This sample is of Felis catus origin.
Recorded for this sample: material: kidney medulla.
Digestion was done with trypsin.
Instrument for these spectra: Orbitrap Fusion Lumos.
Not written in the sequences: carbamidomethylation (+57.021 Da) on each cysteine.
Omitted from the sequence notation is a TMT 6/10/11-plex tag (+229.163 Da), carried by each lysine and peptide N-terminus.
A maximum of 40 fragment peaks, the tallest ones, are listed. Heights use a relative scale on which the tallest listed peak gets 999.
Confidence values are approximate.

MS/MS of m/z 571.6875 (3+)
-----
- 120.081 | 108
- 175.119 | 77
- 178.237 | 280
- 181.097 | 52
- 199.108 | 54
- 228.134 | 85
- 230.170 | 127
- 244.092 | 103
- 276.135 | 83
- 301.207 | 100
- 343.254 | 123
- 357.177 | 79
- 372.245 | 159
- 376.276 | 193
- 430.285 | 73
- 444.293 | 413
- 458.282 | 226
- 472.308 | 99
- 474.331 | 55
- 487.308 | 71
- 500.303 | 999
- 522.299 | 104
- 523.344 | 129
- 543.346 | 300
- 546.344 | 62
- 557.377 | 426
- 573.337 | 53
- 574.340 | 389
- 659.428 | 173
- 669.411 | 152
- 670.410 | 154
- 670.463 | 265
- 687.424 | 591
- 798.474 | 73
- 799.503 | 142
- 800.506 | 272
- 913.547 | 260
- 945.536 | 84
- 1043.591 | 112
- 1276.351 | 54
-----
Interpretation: ISGSILNELIGLVR (99%)
Chemical formula: C74[13C]4H138N19[15N]O22
Calculated monoisotopic mass: 1712.0399 Da
Intensity explained: 54%
Cleavages seen: 11 of 13
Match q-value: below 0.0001
Source protein: TATA-binding protein interacting (TIP20) domain-containing protein (CAND1, A0ABI7XIP5)
Precursor neutral mass: 1712.041 Da
Order not fixed by the main ion series: G11-V13
Assignments: 175.12 (y1); 228.13 (internal LN); 230.17 (whole tag); 244.09 (internal NE); 343.25 (b1); 357.18 (internal LNE); 430.29 (b2); 444.29 (y4); 487.31 (b3); 546.34 (a4); 557.38 (y5); 574.34 (b4); 659.43 (a5); 669.41 (b5-H2O); 670.46 (y6); 687.42 (b5); 799.50 (y7); 800.51 (b6); 913.55 (y8); 1043.59 (b8)